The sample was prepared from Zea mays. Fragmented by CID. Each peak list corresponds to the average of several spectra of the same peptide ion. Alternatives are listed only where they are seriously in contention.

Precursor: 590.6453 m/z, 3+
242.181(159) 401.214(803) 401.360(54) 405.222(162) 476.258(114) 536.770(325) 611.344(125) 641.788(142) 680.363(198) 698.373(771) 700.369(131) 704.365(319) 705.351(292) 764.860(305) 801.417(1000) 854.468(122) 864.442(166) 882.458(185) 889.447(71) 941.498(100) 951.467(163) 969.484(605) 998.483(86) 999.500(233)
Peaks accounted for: 242.181: b2; 401.214: y7^2; 405.222: y3; 476.258: y4; 536.770: y10^2; 611.344: b7; 680.363: b8-H2O; 698.373: b8; 704.365: y6; 764.860: y16^2; 801.417: y7; 854.468: a10; 864.442: b10-H2O; 882.458: b10; 941.498: a11; 951.467: b11-H2O; 969.484: b11
Candidates:
#1 KLPSAGGSPSSPLDAVMR [90%]
Mods: none; Calculated mass: 1768.9142 Da; Share of listed intensity explained: 85%